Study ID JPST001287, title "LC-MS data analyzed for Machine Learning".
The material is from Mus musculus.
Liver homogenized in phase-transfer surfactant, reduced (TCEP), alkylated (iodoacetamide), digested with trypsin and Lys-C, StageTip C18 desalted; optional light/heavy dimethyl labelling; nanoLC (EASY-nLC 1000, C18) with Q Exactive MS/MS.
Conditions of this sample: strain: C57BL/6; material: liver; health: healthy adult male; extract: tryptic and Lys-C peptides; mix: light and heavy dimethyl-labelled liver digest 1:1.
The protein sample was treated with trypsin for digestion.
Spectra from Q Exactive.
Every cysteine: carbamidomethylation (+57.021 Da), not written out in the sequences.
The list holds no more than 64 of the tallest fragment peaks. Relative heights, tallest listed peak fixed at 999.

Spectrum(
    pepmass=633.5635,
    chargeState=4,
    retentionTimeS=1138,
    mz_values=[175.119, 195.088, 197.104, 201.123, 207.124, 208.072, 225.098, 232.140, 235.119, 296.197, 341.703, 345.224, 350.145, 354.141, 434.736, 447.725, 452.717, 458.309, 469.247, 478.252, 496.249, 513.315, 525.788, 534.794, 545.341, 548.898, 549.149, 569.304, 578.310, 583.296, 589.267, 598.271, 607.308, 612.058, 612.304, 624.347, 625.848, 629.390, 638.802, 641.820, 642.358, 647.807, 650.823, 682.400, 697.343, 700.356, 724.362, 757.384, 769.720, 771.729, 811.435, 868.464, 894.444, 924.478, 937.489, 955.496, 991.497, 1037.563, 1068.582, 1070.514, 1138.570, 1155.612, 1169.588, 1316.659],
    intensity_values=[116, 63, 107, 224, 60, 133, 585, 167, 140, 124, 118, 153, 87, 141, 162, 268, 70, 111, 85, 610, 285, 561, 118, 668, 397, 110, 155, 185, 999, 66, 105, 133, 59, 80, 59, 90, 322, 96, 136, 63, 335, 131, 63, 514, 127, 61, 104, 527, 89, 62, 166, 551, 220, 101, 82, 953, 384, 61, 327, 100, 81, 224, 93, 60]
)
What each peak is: 175.12: y1; 232.14: y2; 513.32: y5; 642.36: y6; 757.38: y7; 894.44: y8; 447.73: y8^2+; 991.50: y9; 496.25: y9^2+; 1138.57: y10; 769.72: y20^3+; 225.10: b2; 354.14: b3; 598.27: b10^2+; 647.81: b11^2+; 697.34: b12^2+; 624.35: y6-H2O; 955.50: y17-H2O^2+; 589.27: b10-H2O^2+; 638.80: b11-H2O^2+; 197.10: a2; 207.12: int(PH-CO); 235.12: int(PH); 350.15: int(PHD)
Interpretation: SHESYAK[Dimethyl]NYSVVFPHDEPLAGR, favoured, 80%
Neutral mass: 2530.225 Da